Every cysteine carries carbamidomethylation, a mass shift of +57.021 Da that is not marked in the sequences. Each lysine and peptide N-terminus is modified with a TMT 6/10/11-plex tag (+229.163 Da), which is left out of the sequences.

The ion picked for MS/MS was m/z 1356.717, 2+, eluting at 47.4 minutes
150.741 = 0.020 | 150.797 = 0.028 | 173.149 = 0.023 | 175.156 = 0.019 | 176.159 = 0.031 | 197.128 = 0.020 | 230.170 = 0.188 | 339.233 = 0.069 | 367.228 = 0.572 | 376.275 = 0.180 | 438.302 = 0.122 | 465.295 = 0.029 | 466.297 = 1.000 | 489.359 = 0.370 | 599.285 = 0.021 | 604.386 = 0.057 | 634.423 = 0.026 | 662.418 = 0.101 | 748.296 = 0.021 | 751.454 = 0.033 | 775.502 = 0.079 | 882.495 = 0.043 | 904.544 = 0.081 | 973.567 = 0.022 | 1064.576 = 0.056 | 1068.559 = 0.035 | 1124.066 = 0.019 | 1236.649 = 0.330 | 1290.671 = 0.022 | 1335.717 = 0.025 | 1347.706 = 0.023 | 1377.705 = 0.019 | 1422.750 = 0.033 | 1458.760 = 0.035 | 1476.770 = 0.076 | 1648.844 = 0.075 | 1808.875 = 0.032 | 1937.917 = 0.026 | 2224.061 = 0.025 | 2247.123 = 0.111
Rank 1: HVPVIECPESVPAGEMFDIK (99%)
PTMs: only the fixed ones; Chemical formula: C116[13C]8H196N26[15N]2O35S2; Monoisotopic mass: 2711.4068 Da; Matched intensity: 95%; Protein match: Neelaredoxin (DQK91_14115, A0A6P1ZET7); Precursor neutral mass: 2711.419 Da; Order not fixed by the main ion series: P3-V4, P8-E9, P12-A13, G14-E15
Labelled peaks:
| m/z | ion |
|---|---|
| 197.128 | VP internal |
| 230.170 | tag ion |
| 339.233 | a1 |
| 367.228 | b1 |
| 376.275 | y1 |
| 438.302 | a2 |
| 466.297 | b2 |
| 489.359 | y2 |
| 599.285 | PVIEC internal |
| 604.386 | y3 |
| 634.423 | a4 |
| 662.418 | b4 |
| 751.454 | y4 |
| 775.502 | b5 |
| 882.495 | y5 |
| 904.544 | b6 |
| 1064.576 | b7 |
| 1068.559 | y7 |
| 1124.066 | y18++ |
| 1236.649 | y9 |
| 1290.671 | b9 |
| 1335.717 | y10 |
| 1347.706 | precursor-H2O++ |
| 1377.705 | b10 |
| 1422.750 | y11 |
| 1458.760 | b11-H2O |
| 1476.770 | b11 |
| 1648.844 | y13 |
| 1808.875 | y14 |
| 1937.917 | y15 |
| 2224.061 | b18 |
| 2247.123 | y18 |

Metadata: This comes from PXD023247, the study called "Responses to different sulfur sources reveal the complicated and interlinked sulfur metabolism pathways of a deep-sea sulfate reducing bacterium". Derived from Oceanidesulfovibrio marinus. The sample: run type: fraction series; strain: CS1; material: cells. Digestion: trypsin. Run on Q Exactive Plus, fragmented with HCD.